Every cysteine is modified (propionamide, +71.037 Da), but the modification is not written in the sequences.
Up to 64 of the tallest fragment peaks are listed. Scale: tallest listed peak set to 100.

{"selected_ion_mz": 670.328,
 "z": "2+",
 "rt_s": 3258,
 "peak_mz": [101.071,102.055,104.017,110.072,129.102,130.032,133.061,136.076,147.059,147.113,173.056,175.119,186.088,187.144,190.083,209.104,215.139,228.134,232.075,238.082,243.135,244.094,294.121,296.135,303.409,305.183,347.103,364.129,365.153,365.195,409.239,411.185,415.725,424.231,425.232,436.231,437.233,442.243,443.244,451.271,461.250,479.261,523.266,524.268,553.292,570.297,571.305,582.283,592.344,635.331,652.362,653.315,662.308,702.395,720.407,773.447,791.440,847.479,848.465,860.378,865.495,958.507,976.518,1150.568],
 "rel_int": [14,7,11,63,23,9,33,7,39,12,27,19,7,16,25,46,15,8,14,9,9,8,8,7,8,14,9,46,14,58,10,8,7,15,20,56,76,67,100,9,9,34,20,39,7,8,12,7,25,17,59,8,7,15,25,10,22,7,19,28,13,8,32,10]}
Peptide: EIVHIQAGQCGN
Probability: 0.50
Other contenders: EIVHLQAGQCGN (0.50)
The sequence fits with Ile and with Leu.
Precursor neutral mass: 1338.641 Da
Assigned peaks for the first candidate:
| m/z | ion |
|---|---|
| 101.07 | Imm-Q |
| 102.06 | a1 |
| 110.07 | Imm-H |
| 133.06 | y1 |
| 173.06 | y2-17 |
| 190.08 | y2 |
| 215.14 | a2 |
| 243.14 | b2 |
| 347.10 | y3-17 |
| 364.13 | y3 |
| 415.73 | b8-18^2 |
| 461.25 | b4-18 |
| 479.26 | b4 |
| 592.34 | b5 |
| 702.40 | b6-18 |
| 720.41 | b6 |
| 791.44 | b7 |
| 848.47 | b8 |
| 958.51 | b9-18 |
| 976.52 | b9 |
| 1150.57 | b10 |

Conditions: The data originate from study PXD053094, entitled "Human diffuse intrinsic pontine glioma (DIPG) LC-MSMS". The sample was taken from Homo sapiens. The sample: material: anti-Flag immunoprecipitate from whole-cell lysate; extract: Flag affinity pull-down, SDS-PAGE gel bands. Digestion was done with trypsin. Mass spectrometer: Q Exactive HF. Fragmentation method: HCD.